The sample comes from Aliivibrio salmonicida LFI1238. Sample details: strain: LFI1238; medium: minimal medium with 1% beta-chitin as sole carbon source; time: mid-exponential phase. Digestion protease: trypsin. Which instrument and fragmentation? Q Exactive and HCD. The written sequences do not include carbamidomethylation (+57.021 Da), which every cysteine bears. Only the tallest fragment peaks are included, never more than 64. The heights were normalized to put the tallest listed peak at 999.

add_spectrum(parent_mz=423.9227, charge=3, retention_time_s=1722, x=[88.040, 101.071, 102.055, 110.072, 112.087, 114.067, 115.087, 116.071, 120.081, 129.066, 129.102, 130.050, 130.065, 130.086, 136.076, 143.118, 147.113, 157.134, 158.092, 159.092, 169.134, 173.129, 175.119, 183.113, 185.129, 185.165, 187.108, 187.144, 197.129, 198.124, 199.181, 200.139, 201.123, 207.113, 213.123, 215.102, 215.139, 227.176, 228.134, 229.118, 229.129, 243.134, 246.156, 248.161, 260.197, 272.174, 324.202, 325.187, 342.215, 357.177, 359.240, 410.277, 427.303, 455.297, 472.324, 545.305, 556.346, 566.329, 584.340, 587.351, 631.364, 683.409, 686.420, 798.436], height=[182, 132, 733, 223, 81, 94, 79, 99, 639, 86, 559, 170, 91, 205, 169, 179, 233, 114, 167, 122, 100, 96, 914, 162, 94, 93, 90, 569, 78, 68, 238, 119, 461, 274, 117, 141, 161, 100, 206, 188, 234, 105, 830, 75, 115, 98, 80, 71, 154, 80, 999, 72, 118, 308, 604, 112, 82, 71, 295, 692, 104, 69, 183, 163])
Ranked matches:
* KVNLEVDLIAR: 0.99
Modifications: none
Cleavages seen: 8 of 10
Precursor neutral mass: 1268.746 Da
Order not fixed by the main ion series: K1-N3
Annotated peaks: 359.24: y3, 175.12: y1, 246.16: y2, 102.06: imm(E), 587.35: y5, 472.32: y4, 201.12: int EV-CO, 455.30: b4, 584.34: b5, 199.18: int LI-CO, 229.13: y2-NH3, 228.13: int NL, 229.12: int EV, 686.42: y6, 88.04: imm(D), 158.09: y1-NH3, 798.44: b7, 215.14: int LE-CO, 342.22: b3, 215.10: int VD, 200.14: int NL-CO, 427.30: a4, 157.13: int IA-CO, 243.13: int LE, 227.18: int LI, 185.13: int IA, 187.11: int VD-CO, 556.35: a5, 112.09: imm(R-NH3), 324.20: b3-H2O, 357.18: int NLE, 566.33: b5-H2O, 325.19: b3-NH3, 683.41: b6